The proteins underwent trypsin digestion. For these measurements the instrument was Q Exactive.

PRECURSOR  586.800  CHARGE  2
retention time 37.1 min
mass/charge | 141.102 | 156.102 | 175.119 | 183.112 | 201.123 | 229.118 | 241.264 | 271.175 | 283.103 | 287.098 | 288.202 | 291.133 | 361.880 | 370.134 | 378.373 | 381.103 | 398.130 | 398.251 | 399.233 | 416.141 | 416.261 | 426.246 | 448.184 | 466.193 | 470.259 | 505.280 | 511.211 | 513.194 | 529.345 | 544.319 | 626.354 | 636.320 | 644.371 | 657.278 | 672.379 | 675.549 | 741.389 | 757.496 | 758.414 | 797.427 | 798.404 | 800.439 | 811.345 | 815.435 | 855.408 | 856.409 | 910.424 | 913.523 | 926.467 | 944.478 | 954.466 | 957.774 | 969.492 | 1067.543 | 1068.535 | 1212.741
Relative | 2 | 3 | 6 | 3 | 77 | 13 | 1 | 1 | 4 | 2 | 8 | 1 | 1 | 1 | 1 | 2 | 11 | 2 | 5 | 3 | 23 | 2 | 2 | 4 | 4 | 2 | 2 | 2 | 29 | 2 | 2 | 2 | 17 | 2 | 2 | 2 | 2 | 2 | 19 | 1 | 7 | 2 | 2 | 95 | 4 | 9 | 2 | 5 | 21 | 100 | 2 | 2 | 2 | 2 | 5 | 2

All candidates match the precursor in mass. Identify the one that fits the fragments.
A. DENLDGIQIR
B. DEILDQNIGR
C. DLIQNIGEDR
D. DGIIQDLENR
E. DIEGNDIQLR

Answer: E
Per candidate, the matched b and y ions number 4 for A, 2 for B, 4 for C, 1 for D and 9 for E.

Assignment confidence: 99%
Peak identities: y8 at 944.478 | y7 at 815.435 | a2 at 201.123 | y4 at 529.345 | y3 at 416.261 | y8-H2O at 926.467 | y6 at 758.414 | y5 at 644.371 | b2 at 229.118 | y2 at 288.202 | y7-NH3 at 798.404 | y1 at 175.119 | y3-NH3 at 399.233 | internal-DIQL at 470.259 | internal-EGND at 416.141 | b5-H2O at 511.211 | y6-NH3 at 741.389 | y3-H2O at 398.251 | internal-GND at 287.098 | y7-H2O at 797.427 | y2-NH3 at 271.175